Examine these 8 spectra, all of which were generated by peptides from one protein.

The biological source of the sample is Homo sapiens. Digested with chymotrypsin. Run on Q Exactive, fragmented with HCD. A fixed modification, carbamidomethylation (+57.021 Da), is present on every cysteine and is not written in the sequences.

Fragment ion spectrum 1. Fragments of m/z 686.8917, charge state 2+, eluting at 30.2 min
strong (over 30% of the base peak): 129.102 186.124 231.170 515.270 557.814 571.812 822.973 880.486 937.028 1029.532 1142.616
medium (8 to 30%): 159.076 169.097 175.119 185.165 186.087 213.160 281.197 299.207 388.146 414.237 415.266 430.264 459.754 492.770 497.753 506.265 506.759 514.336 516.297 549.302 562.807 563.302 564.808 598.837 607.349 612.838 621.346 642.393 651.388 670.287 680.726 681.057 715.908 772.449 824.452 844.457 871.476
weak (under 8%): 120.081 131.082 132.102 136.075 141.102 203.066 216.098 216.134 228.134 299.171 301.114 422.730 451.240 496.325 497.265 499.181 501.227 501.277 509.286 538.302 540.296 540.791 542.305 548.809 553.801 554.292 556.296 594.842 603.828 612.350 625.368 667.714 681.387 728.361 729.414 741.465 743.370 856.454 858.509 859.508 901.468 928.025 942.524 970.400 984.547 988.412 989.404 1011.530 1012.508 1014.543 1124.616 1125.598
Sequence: ASKKVQSDGQIVL - 99%
Peak assignments:
- 131.08: a2
- 132.10: y1
- 159.08: b2
- 213.16: y2-H2O
- 231.17: y2
- 299.17: GQI internal
- 301.11: DGQ internal
- 388.15: QSDG internal
- 415.27: b4
- 422.73: b8(2+)
- 451.24: b9(2+)
- 496.33: b5-H2O
- 506.27: b10-H2O(2+)
- 506.76: b10-NH3(2+)
- 514.34: b5
- 515.27: b10(2+)
- 562.81: b11-H2O(2+)
- 563.30: b11-NH3(2+)
- 571.81: b11(2+)
- 612.84: b12-NH3(2+)
- 621.35: b12(2+)
- 625.37: b6-NH3
- 642.39: b6
- 844.46: b8
- 901.47: b9
- 1011.53: b10-H2O
- 1012.51: b10-NH3
- 1029.53: b10
- 1124.62: b11-H2O
- 1125.60: b11-NH3
- 1142.62: b11

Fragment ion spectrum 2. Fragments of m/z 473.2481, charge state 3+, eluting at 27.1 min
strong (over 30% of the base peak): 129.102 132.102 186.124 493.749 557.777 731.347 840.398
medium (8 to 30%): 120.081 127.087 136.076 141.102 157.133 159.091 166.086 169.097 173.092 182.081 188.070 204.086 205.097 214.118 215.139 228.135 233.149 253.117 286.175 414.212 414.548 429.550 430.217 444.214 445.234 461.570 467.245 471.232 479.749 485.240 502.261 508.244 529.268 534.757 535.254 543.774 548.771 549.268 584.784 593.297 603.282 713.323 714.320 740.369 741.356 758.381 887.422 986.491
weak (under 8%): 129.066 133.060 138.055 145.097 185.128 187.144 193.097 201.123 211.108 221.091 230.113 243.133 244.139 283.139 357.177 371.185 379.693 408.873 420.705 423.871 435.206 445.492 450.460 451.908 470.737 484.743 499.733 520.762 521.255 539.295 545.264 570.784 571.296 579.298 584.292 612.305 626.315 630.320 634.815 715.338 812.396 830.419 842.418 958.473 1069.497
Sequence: SRKEEQEVQATL - 99%
Peak assignments:
- 132.10: y1
- 215.14: y2-H2O
- 233.15: y2
- 244.14: b2
- 286.18: y3-H2O
- 357.18: QEV internal
- 379.69: b6(2+)
- 435.21: b7-H2O(2+)
- 444.21: b7(2+)
- 467.25: precursor-H2O(3+)
- 484.74: b8-H2O(2+)
- 485.24: b8-NH3(2+)
- 493.75: b8(2+)
- 548.77: b9-H2O(2+)
- 549.27: b9-NH3(2+)
- 557.78: b9(2+)
- 584.29: b10-H2O(2+)
- 584.78: b10-NH3(2+)
- 593.30: b10(2+)
- 612.31: b5-H2O
- 630.32: b5
- 634.82: b11-H2O(2+)
- 740.37: b6-H2O
- 741.36: b6-NH3
- 758.38: b6
- 887.42: b7
- 986.49: b8

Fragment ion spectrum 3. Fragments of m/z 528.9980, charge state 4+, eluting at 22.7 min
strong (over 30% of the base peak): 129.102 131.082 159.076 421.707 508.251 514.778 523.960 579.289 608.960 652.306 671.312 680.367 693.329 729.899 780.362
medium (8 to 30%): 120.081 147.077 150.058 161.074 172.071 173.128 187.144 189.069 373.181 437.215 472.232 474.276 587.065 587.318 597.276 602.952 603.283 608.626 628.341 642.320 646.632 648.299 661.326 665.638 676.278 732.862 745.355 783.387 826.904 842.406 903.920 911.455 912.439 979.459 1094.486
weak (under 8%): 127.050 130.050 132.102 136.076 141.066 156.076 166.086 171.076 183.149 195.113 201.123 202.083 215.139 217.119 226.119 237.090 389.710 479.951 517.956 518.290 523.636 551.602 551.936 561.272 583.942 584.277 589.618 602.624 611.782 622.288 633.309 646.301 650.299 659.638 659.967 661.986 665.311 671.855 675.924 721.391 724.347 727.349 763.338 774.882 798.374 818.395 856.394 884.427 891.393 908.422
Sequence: TGMGNSTNKKDAQSNAARDF - 99%
Peak assignments:
- 120.08: imm F
- 131.08: a2
- 141.07: b2-H2O
- 159.08: b2
- 166.09: y1
- 437.22: y3
- 508.25: y4
- 551.60: y15(3+)
- 551.94: y15(3+) isotope
- 579.29: y5
- 589.62: y16(3+)
- 603.28: b12(2+)
- 608.63: y17(3+)
- 608.96: y17(3+) isotope
- 652.31: y18(3+)
- 671.31: y19(3+)
- 693.33: y6
- 724.35: y13-NH3(2+)
- 732.86: y13(2+)
- 763.34: y7-NH3
- 780.36: y7
- 783.39: y14(2+)
- 818.40: y15-NH3(2+)
- 826.90: y15(2+)
- 891.39: b9
- 903.92: y17-NH3(2+)
- 908.42: y8
- 912.44: y17(2+)
- 979.46: y9
- 1094.49: y10

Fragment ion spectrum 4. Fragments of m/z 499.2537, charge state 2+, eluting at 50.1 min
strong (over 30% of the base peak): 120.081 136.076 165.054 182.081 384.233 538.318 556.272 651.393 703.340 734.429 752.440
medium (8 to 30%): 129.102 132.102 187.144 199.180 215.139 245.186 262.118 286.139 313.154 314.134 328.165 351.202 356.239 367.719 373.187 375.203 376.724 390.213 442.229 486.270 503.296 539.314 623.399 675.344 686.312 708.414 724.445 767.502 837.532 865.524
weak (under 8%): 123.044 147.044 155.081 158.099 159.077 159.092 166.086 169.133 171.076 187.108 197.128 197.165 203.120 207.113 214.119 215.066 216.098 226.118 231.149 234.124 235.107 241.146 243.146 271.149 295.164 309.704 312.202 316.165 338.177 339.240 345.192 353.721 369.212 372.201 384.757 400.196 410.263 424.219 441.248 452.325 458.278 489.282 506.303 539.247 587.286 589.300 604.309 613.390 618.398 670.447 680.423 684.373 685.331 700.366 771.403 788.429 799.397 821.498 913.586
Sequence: (+42.01)-GDVKNFLY - 99%
Peak assignments:
- 120.08: imm F
- 136.08: imm Y
- 182.08: y1
- 215.07: b2
- 286.14: a3
- 295.16: y2
- 314.13: b3
- 375.20: NFL internal
- 390.21: KNF internal
- 424.22: b4-H2O
- 442.23: b4
- 489.28: VKNF internal
- 503.30: KNFL internal
- 539.25: b5-NH3
- 556.27: b5
- 675.34: a6
- 684.37: y5
- 685.33: b6-H2O
- 686.31: b6-NH3
- 703.34: b6
- 799.40: b7-NH3
Likely interfering peptide: RNIPGITLL/2 at m/z 498.81, with y1 132.10, y2 245.19, b2 271.15, b3 384.23, y6 613.39, b6 651.39, b7 752.44, b8 865.52

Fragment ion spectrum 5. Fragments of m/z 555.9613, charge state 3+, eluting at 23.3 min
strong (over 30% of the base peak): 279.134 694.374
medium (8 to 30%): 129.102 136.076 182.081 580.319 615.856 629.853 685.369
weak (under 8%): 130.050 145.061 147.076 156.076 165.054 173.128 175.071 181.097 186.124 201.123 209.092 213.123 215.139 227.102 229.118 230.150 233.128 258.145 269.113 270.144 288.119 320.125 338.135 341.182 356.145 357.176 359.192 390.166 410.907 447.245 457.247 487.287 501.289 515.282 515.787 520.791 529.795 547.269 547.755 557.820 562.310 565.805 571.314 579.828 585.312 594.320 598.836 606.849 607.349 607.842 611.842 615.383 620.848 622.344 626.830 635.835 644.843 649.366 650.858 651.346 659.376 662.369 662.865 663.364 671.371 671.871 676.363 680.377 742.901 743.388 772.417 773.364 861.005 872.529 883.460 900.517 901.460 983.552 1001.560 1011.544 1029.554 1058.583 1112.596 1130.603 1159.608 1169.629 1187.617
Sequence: SGLTKKKEGETVEPY - 98%
Peak assignments:
- 136.08: imm Y
- 145.06: b2
- 173.13: TV-CO internal
- 182.08: y1
- 201.12: TV internal
- 209.09: EP-H2O internal
- 215.14: LT internal
- 227.10: EP internal
- 229.12: VE internal
- 230.15: a3
- 258.15: b3
- 279.13: y2
- 288.12: GET internal
- 341.18: b4-H2O
- 359.19: b4
- 390.17: y3-H2O
- 487.29: b5
- 520.79: b10-H2O(2+)
- 529.80: b10(2+)
- 571.31: b11-H2O(2+)
- 580.32: b11(2+)
- 615.38: b6
- 620.85: b12-H2O(2+)
- 629.85: b12(2+)
- 685.37: b13-H2O(2+)
- 694.37: b13(2+)
- 742.90: b14(2+)
- 1058.58: b10

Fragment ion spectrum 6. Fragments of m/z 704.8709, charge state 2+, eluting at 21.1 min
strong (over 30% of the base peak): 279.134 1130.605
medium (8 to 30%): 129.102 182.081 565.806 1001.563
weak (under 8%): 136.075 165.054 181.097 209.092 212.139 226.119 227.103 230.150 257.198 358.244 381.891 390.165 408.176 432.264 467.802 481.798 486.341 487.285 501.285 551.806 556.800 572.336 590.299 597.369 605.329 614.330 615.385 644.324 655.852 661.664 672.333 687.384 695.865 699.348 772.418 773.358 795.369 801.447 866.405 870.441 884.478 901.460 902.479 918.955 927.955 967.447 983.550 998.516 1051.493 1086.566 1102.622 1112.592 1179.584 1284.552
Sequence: TKKKEGETVEPY - 99%
Peak assignments:
- 136.08: imm Y
- 182.08: y1
- 209.09: EP-H2O internal
- 212.14: b2-H2O
- 227.10: EP internal
- 230.15: b2
- 257.20: KK internal
- 279.13: y2
- 358.24: b3
- 390.17: y3-H2O
- 408.18: y3
- 486.34: b4
- 501.29: b9(2+)
- 556.80: b10-H2O(2+)
- 565.81: b10(2+)
- 590.30: y10(2+)
- 597.37: b5-H2O
- 605.33: b11-H2O(2+)
- 614.33: b11(2+)
- 615.39: b5
- 695.87: precursor-H2O(2+)
- 801.45: b7
- 884.48: b8-H2O
- 983.55: b9-H2O
- 1001.56: b9
- 1051.49: y9
- 1112.59: b10-H2O
- 1130.61: b10
- 1179.58: y10

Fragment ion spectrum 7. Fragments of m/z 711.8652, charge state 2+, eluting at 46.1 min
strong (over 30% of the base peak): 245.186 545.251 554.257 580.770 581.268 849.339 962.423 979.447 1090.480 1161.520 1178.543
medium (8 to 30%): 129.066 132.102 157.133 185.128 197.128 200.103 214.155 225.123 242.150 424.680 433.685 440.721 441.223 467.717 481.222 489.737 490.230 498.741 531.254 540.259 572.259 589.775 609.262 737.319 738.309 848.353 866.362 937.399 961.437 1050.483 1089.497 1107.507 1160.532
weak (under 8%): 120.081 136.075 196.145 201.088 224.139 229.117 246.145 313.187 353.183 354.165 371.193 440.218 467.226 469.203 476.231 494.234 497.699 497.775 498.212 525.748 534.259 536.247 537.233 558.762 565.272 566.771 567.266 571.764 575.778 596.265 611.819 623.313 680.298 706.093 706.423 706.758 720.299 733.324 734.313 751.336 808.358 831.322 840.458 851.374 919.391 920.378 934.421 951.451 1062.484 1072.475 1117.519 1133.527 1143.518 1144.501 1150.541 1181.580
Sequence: QLEQDHDLQAIL - 99%
Peak assignments:
- 132.10: y1
- 157.13: AI-CO internal
- 185.13: AI internal
- 200.10: QA internal
- 214.16: a2
- 224.14: b2-H2O
- 225.12: b2-NH3
- 229.12: DL internal
- 242.15: b2
- 245.19: y2
- 313.19: LQA internal
- 353.18: b3-H2O
- 354.17: b3-NH3
- 371.19: b3
- 424.68: b7-H2O(2+)
- 433.69: b7(2+)
- 481.22: b8-H2O(2+)
- 490.23: b8(2+)
- 494.23: HDLQ internal
- 545.25: b9-H2O(2+)
- 554.26: b9(2+)
- 580.77: b10-H2O(2+)
- 581.27: b10-NH3(2+)
- 589.78: b10(2+)
- 596.27: b5-H2O
- 733.32: b6-H2O
- 734.31: b6-NH3
- 751.34: b6
- 848.35: b7-H2O
- 849.34: b7-NH3
- 866.36: b7
- 951.45: a8
- 961.44: b8-H2O
- 962.42: b8-NH3
- 979.45: b8
- 1089.50: b9-H2O
- 1090.48: b9-NH3
- 1107.51: b9
- 1150.54: a10
- 1160.53: b10-H2O
- 1161.52: b10-NH3
- 1178.54: b10
- 1181.58: y10

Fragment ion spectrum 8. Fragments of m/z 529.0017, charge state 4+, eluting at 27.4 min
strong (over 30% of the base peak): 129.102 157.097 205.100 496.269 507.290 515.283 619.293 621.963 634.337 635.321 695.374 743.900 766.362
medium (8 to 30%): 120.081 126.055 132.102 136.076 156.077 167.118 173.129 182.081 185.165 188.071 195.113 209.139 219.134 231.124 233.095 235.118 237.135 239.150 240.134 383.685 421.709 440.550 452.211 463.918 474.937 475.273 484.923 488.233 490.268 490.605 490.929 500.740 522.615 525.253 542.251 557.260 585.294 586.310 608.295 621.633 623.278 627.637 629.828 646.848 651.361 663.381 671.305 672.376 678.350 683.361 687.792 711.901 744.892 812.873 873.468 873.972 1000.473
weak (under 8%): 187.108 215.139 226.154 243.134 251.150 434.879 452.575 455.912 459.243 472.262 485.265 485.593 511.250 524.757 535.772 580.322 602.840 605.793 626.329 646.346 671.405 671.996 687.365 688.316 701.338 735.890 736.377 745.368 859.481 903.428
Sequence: TMQKHLEMNPHFGSHRY - 99%
Peak assignments:
- 120.08: imm F
- 136.08: imm Y
- 182.08: y1
- 205.10: a2
- 233.10: b2
- 383.69: y6(2+)
- 452.21: y7(2+)
- 500.74: y8(2+)
- 542.25: y13(3+)
- 557.26: b9(2+)
- 605.79: b10(2+)
- 608.30: b5-H2O
- 619.29: y5
- 623.28: y10(2+)
- 627.64: y15(3+)
- 766.36: y6
- 812.87: y13(2+)
- 903.43: y7
- 1000.47: y8

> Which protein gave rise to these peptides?
ATP-dependent RNA helicase A (DHX9, Q08211).

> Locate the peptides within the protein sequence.
GDVKNFLY (2-9), TGMGNSTNKKDAQSNAARDF (46-65), SRKEEQEVQATL (150-161), SGLTKKKEGETVEPY (260-274), TKKKEGETVEPY (263-274), QLEQDHDLQAIL (371-382), TMQKHLEMNPHFGSHRY (665-681), ASKKVQSDGQIVL (1071-1083).

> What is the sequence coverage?
97 out of 1270 residues (8%).